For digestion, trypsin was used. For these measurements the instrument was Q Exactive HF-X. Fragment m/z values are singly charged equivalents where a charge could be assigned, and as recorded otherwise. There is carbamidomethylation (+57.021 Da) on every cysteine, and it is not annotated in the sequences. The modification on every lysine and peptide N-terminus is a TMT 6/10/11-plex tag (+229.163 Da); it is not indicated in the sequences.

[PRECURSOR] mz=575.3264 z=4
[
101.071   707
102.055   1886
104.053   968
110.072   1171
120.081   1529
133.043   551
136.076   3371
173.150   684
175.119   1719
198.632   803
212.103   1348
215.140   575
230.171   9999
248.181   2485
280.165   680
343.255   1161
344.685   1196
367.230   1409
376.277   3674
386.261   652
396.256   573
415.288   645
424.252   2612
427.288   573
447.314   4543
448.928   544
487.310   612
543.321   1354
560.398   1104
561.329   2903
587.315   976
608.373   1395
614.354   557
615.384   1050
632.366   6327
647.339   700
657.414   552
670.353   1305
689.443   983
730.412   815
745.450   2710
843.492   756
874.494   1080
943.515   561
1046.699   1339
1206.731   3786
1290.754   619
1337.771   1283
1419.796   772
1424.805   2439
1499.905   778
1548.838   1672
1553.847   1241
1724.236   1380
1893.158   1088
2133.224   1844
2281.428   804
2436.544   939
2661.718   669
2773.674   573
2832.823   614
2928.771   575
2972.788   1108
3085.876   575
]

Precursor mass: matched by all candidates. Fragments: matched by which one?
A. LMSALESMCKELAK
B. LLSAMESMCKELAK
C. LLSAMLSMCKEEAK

LMSALESMCKELAK, choice A. Count the b and y ions that match: 14 for A, 12 for B and 5 for C.

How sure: 0.99
Marked peaks: [(230.171, "tag ion"), (632.366, "b4"), (447.314, "y2"), (1206.731, "y6"), (376.277, "y1"), (561.329, "b3"), (745.450, "b5"), (1424.805, "y8"), (102.055, "E immonium"), (543.321, "b3-18"), (1046.699, "y5"), (1337.771, "y7"), (1553.847, "y9"), (343.255, "b1"), (560.398, "y3"), (874.494, "b6"), (689.443, "y4"), (104.053, "M immonium"), (647.339, "int(CKE)"), (943.515, "b7-18"), (614.354, "b4-18"), (133.043, "C(cam) immonium")]